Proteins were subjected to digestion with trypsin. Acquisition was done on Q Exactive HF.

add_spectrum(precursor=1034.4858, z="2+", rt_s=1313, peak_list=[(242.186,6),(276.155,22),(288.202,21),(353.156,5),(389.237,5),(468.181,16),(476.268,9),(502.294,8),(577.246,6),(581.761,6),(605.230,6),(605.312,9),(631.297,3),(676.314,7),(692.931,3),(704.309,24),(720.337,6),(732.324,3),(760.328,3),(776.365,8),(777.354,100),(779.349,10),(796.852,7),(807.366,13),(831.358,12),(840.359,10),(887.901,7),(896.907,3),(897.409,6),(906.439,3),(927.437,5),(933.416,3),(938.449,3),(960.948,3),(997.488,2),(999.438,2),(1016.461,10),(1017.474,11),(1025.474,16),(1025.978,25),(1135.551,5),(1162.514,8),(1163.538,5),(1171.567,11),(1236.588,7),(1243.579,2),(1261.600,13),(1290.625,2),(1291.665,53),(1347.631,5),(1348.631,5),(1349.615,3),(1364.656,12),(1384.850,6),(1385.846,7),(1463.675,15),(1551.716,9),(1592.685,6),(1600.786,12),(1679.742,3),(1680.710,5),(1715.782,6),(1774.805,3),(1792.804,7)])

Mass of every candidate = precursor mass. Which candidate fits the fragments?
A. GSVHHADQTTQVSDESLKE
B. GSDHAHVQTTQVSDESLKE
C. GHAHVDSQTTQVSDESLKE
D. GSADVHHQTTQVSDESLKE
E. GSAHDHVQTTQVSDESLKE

Answer: E, GSAHDHVQTTQVSDESLKE.

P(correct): 99%
Identified fragments: 242.186 LK internal, 276.155 y2, 353.156 b4, 389.237 y3, 468.181 b5, 476.268 y4, 581.761 b11++, 605.312 y5, 631.297 b12++, 676.314 a7, 704.309 b7, 720.337 y6, 732.324 b14++, 796.852 b15++, 807.366 y7, 831.358 b16-H2O++, 840.359 b16++, 887.901 b17-H2O++, 896.907 b17++, 897.409 b17++ 13C, 906.439 y8, 933.416 b9, 960.948 b18++, 1016.461 b10-H2O, 1017.474 y9-NH3, 1025.474 precursor-H2O++, 1025.978 precursor-NH3++, 1135.551 y10, 1162.514 b11, 1236.588 y11, 1243.579 b12-H2O, 1261.600 b12, 1347.631 y12-NH3, 1348.631 b13, 1364.656 y12, 1463.675 b14, 1592.685 b15, 1600.786 y14, 1679.742 b16, 1715.782 y15, 1774.805 b17-H2O, 1792.804 b17